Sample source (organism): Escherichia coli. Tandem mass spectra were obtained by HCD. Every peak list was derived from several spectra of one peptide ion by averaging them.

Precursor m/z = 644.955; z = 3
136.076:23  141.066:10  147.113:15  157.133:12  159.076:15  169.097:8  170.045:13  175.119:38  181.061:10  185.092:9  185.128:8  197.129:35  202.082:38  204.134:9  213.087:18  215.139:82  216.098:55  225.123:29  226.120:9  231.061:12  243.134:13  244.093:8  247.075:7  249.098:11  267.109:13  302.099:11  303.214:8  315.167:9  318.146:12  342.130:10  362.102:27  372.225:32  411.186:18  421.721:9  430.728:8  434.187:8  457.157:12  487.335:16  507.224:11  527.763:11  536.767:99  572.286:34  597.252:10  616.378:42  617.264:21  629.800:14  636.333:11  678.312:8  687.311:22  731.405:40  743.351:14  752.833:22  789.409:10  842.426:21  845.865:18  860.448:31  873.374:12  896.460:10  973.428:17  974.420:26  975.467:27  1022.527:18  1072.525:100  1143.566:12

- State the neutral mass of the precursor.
  The m/z less the proton mass (1.00728), all multiplied by 3, is 1931.843 Da.

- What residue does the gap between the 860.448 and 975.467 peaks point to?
  The peaks are 115.019 apart, matching aspartate (D) with residue mass 115.027.

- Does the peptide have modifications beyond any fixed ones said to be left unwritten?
  Reportable modification: yes; deamidation on N12.

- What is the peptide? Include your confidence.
  ELGEMDDAPDEN[Deamidated]EALKR
P(correct): 99%

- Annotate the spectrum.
  157.13 [int(AL-CO)] | 169.10 [int(AP)] | 175.12 [y1] | 185.09 [int(PD-CO)] | 185.13 [int(AL)] | 213.09 [int(PD)] | 215.14 [a2] | 225.12 [b2-H2O] | 231.06 [int(DD)] | 243.13 [b2] | 247.08 [int(MD)] | 302.10 [int(DDA)] | 303.21 [y2] | 342.13 [int(PDE)] | 362.10 [int(MDD)] | 411.19 [b4-H2O] | 421.72 [y7-H2O 2+] | 430.73 [y7 2+] | 457.16 [int(PDEN[Deamidated])] | 487.34 [y4] | 527.76 [y9-H2O 2+] | 536.77 [y9 2+] | 572.29 [y10 2+] | 616.38 [y5] | 629.80 [y11 2+] | 678.31 [y12-H2O 2+] | 687.31 [y12 2+] | 731.41 [y6] | 752.83 [y13 2+] | 845.87 [y15 2+] | 860.45 [y7] | 975.47 [y8] | 1072.53 [y9] | 1143.57 [y10]

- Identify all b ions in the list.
  b2.

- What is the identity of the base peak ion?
  m/z 1072.525 = y9; the last 9 residues (PDENEALKR), charge 1+.

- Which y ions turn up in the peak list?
  y1, y2, y4, y5, y6, y7, y8, y9, y10, y11, y12, y13 and y15.